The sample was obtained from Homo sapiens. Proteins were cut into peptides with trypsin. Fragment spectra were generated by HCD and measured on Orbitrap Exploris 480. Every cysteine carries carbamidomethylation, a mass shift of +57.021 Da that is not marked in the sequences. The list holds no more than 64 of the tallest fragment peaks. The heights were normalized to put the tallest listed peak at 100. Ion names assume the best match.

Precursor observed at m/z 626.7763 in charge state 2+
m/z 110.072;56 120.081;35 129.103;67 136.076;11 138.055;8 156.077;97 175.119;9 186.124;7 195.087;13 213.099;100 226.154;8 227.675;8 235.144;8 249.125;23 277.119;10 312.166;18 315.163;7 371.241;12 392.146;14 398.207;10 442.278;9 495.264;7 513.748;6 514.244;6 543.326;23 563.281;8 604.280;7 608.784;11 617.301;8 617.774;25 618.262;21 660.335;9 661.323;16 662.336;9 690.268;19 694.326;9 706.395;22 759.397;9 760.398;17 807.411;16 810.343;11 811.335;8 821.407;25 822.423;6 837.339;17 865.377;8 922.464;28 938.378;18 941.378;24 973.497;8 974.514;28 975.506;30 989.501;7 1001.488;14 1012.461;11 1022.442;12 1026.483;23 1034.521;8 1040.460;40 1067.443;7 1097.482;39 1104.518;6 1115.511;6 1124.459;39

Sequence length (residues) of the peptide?
Number of residues: 11.

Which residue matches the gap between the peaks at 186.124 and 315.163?
Measured gap 129.039 versus residue mass 129.043: a match to glutamate (E).

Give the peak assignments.
y1+ (156.077), y2+ (213.099), y3+ (312.166), y6+ (690.268), y7+ (837.339), y8+ (938.378), y9+ (1067.443), y10+ (1124.459), b2+ (186.124), b3+ (315.163), b5+ (563.281), b7+ (810.343), b8+ (941.378), b9+ (1040.460), b10+ (1097.482), y2-H2O+ (195.087), b4-H2O+ (398.207), b9-H2O+ (1022.442), a9+ (1012.461), precursor-H2O++ (617.774), precursor-NH3++ (618.262), int(TF) (249.125), imm. H (110.072), imm. F (120.081)

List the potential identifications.
KGETFSCMVGH
Match confidence: 99%

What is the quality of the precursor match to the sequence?
Theory gives m/z 626.7761; the error is then +0.3 ppm.